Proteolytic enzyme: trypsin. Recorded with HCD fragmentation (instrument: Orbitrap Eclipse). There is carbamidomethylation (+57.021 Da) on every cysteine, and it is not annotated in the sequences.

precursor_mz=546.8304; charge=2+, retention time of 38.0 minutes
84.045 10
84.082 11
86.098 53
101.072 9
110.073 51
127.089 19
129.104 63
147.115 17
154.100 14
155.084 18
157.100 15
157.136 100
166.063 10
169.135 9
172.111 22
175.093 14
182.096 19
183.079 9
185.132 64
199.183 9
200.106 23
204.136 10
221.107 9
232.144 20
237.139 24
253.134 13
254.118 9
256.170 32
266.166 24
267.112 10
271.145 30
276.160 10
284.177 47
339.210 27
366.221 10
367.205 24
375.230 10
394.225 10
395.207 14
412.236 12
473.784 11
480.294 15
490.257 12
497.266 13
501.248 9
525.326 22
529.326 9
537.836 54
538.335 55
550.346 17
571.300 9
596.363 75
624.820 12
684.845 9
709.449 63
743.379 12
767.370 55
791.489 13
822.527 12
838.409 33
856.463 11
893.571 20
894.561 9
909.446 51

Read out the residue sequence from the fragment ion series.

The precursor at m/z 546.8304 with charge 2+ has a neutral mass of 1091.646 Da.

y-ion ladder, read starting at the C-terminus, from H2O plus a proton (19.018):
y1 147.115: +128.097 = K
y2 284.177: +137.062 = H
y3 412.236: +128.059 = Q
y4 525.326: +113.090 = L/I
y5 596.363: +71.037 = A
y6 709.449: +113.086 = L/I
y7 822.527: +113.078 = L/I
y8 893.571: +71.044 = A
Going from the last y ion to the whole peptide (MH+): 199.08 = tentatively A + Q, order unknown

b series (read from the N-terminus; start 1.007, a proton):
b2 200.106: +199.099 = tentatively A + Q, order unknown
b3 271.145: +71.039 = A

What the steps support is [gap 199.099]ALLALQHK; they leave the rest open. Mass does not tell L from I, so L stands for either.

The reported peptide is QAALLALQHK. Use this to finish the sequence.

QA accounts for the 199.099 gap (calc. 199.096).
Peptide mass: 1091.645 Da (calculated).

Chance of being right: 0.99
Peaks accounted for: 84.05 is imm(Q-NH3), 84.08 is imm(K-NH3), 86.10 is imm(L/I), 101.07 is a1, 110.07 is imm(H), 129.10 is y1-H2O, 147.12 is y1, 172.11 is a2, 182.10 is b2-H2O, 183.08 is b2-NH3, 200.11 is b2, 253.13 is b3-H2O, 254.12 is b3-NH3, 266.17 is y2-H2O, 271.15 is b3, 284.18 is y2, 366.22 is b4-H2O, 367.21 is b4-NH3, 394.23 is y3-H2O, 395.21 is y3-NH3, 412.24 is y3, 473.78 is b9²⁺, 480.29 is b5-NH3, 525.33 is y4, 537.84 is parent-H2O²⁺, 538.34 is parent-H2O²⁺ iso1, 550.35 is b6-H2O, 596.36 is y5, 709.45 is y6, 791.49 is b8-H2O, 822.53 is y7, 893.57 is y8
Probable second peptide in the scan: ALAAGGYDVEK, 2+, precursor 547.28. Ions: 185.13 is b2, 256.17 is b3, 276.16 is y2, 375.23 is y3, 490.26 is y4, 767.37 is y7, 838.41 is y8, 909.45 is y9